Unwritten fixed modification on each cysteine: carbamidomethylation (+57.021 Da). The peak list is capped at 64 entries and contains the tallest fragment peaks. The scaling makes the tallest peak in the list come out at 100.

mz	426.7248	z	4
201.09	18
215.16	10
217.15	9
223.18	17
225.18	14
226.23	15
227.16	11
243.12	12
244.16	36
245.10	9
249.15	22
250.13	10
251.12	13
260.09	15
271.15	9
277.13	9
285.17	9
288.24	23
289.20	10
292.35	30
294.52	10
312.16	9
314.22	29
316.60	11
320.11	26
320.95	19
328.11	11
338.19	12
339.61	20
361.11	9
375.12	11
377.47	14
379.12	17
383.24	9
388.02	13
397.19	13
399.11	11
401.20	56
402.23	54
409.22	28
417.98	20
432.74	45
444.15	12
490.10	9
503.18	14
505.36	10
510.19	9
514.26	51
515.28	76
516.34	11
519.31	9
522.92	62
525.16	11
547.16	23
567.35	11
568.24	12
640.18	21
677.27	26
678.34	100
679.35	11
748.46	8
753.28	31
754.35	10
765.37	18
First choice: MKWTIYQLHQMPK, probability 0.99
Formula: C79H122N20O18S2 | Calculated monoisotopic mass: 1702.8687 Da | Mass error: +0.8 ppm | Intensity explained: 21% | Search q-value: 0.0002 | Protein's organism: Bacillus subtilis | Measured neutral mass: 1702.870 Da
Assignments: 244.16 is y2 | 260.09 is b2 | 375.12 is y3 | 401.20 is b9+++ | 503.18 is y4 | 522.92 is y8++ | 547.16 is b4 | 640.18 is y5 | 753.28 is y6 | 754.35 is y6 isotope

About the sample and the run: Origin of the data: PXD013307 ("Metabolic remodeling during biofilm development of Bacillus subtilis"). Source species: Bacillus subtilis subsp. subtilis NCIB 3610 = ATCC 6051 = DSM 10. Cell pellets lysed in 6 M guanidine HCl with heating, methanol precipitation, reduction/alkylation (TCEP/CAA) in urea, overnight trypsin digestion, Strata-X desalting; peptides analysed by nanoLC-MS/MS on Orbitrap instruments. The sample: strain: NCIB 3610; material: pellicle biofilm cells; time: 32 h. Digestion of the proteins employed trypsin. Fragmentation technique: HCD. Fragment masses are of low resolution, good to about 0.5 m/z.